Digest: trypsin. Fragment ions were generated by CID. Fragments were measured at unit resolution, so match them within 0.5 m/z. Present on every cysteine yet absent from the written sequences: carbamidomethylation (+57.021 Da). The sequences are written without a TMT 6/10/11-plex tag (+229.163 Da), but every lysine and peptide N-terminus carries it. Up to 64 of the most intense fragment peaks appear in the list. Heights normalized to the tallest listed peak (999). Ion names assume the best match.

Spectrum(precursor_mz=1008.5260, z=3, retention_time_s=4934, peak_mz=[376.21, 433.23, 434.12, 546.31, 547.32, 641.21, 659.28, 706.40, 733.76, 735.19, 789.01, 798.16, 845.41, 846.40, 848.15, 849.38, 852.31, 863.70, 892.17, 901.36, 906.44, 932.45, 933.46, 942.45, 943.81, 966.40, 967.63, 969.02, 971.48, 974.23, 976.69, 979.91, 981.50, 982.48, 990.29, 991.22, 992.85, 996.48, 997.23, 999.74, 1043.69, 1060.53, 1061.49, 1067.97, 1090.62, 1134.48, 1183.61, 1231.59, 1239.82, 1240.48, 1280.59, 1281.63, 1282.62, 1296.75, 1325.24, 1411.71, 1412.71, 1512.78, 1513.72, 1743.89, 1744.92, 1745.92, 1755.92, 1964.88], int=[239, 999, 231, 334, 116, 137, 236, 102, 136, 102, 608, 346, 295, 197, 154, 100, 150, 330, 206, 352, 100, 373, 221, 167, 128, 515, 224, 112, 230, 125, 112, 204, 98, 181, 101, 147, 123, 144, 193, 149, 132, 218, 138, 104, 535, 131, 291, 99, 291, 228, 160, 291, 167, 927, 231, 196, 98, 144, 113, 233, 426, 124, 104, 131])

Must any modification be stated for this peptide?
No.

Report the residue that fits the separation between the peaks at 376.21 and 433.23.
The gap amounts to 57.02; the matching residue is glycine (G) at residue mass 57.02.

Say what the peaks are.
376.21 y_1, 433.23 y_2, 434.12 y_2 13C, 546.31 y_3, 547.32 y_3 13C, 659.28 y_4, 706.40 y_11²⁺, 845.41 y_6, 846.40 y_6 13C, 852.31 b_5, 901.36 b_14²⁺, 932.45 y_7, 933.46 y_7 13C, 966.40 b_6, 982.48 b_15²⁺, 1060.53 y_8, 1061.49 y_8 13C, 1134.48 b_8, 1239.82 b_20²⁺, 1280.59 y_10, 1281.63 b_9, 1282.62 b_9 13C, 1411.71 y_11, 1412.71 y_11 13C, 1512.78 y_12, 1513.72 y_12 13C, 1743.89 b_13

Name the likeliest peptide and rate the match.
FIQYANPAFETTMGYQSGELIGK
Reliability: 0.99

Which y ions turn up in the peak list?
y1, y2, y3, y4, y6, y7, y8, y10, y11 and y12.